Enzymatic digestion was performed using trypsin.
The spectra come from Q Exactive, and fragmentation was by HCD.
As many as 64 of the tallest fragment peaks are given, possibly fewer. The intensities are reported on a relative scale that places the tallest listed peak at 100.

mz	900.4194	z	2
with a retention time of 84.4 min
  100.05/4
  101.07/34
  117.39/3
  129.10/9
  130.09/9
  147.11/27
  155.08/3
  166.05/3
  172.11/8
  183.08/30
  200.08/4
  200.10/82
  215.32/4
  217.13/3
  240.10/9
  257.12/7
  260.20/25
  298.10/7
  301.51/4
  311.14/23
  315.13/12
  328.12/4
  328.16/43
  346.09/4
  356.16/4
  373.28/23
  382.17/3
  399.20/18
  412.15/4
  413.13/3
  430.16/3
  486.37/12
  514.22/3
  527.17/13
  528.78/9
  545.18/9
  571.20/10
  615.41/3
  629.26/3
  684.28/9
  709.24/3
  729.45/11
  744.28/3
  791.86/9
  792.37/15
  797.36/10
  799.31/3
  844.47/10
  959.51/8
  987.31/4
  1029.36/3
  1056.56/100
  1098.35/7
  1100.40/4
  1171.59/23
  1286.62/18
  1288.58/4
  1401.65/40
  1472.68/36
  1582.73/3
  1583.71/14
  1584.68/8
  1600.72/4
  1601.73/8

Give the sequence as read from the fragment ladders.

The precursor m/z of 900.4194 at charge 2+ translates to a neutral mass of 1798.824 Da.

Take water plus a proton (19.018) as the start and read the y series from the C-terminus:
y1 147.11: +128.09 = K
y2 260.20: +113.09 = L/I
y3 373.28: +113.08 = L/I
y4 486.37: +113.09 = L/I
y5 615.41: +129.04 = E
y6 729.45: +114.04 = N
y7 844.47: +115.02 = D
y8 959.51: +115.04 = D
y9 1056.56: +97.05 = P
y10 1171.59: +115.03 = D
y11 1286.62: +115.03 = D
y12 1401.65: +115.03 = D
y13 1472.68: +71.03 = A
Delta (MH+ - last y): 327.15 = a gap that this step does not resolve

b series, reading in from the N-terminus, initial value a proton (1.007):
b2 200.10: +199.09 = possibly A + Q (order not shown)
b3 328.16: +128.06 = Q
b4 399.20: +71.04 = A
b5 514.22: +115.02 = D
b6 629.26: +115.04 = D
b7 744.28: +115.02 = D

From these steps alone: [199.09 Da]QADDDPDDNELLLK. I and L are not distinguished.

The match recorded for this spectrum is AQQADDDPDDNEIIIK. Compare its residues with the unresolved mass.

AQ weighs 199.096, for the gap of 199.09.
Peptide mass: 1798.822 Da (calculated).

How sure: 99%
Peak annotations: 101.07 [Imm-Q]; 129.10 [y1-H2O]; 130.09 [y1-NH3]; 147.11 [y1]; 172.11 [a2]; 183.08 [b2-NH3]; 200.10 [b2]; 257.12 [internal-QQ]; 260.20 [y2]; 311.14 [b3-NH3]; 315.13 [internal-QAD]; 328.16 [b3]; 346.09 [internal-DDD]; 373.28 [y3]; 382.17 [b4-NH3]; 399.20 [b4]; 430.16 [internal-QADD]; 486.37 [y4]; 514.22 [b5]; 528.78 [y9++]; 571.20 [internal-PDDNE]; 615.41 [y5]; 629.26 [b6]; 684.28 [internal-PDDNEI]; 729.45 [y6]; 744.28 [b7]; 791.86 [y14-H2O++]; 792.37 [y14-NH3++]; 844.47 [y7]; 959.51 [y8]; 1056.56 [y9]; 1171.59 [y10]; 1286.62 [y11]; 1401.65 [y12]; 1472.68 [y13]; 1582.73 [y14-H2O]; 1583.71 [y14-NH3]; 1600.72 [y14]